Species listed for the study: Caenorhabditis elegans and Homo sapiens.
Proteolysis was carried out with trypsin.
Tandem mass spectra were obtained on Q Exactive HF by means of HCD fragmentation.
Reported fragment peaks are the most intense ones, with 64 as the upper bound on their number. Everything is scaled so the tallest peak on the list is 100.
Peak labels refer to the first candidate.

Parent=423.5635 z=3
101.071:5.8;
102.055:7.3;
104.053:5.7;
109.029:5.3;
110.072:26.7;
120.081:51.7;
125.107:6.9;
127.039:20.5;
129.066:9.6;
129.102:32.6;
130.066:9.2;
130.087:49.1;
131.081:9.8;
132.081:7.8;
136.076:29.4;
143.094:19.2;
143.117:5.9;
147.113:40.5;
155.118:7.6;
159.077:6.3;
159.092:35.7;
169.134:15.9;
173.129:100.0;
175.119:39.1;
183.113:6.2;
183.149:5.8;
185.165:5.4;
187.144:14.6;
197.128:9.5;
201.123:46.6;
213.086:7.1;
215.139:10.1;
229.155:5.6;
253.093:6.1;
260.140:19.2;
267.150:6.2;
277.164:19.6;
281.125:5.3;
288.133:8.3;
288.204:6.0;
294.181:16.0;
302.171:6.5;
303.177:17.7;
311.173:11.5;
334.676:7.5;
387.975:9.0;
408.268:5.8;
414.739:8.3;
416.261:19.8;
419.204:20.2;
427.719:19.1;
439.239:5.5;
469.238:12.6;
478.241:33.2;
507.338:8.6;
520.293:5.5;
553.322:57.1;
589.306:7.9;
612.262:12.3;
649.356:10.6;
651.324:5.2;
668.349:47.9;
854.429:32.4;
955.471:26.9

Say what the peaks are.
175.12 y1 +R | 303.18 y2 +Q | 416.26 y3 +L | 553.32 y4 +H | 277.16 y4++ | 668.35 y5 +D | 334.68 y5++ | 854.43 y6 +W | 427.72 y6++ | 955.47 y7 +T | 478.24 y7++ | 201.12 b2 +LS | 651.32 y5-NH3 | 419.20 y6-NH3++ | 469.24 y7-H2O++ | 183.11 b2-H2O | 173.13 a2 | 187.14 internal LT-CO | 197.13 internal LT-H2O | 215.14 internal LT | 253.09 internal DH | 260.14 internal TW-CO | 288.13 internal TW | 302.17 internal SLT | 101.07 imm Q | 110.07 imm H | 159.09 imm W

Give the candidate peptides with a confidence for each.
{"LSLTWDHLQR": "high"}

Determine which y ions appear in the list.
y1, y2, y3, y4, y5, y6 and y7.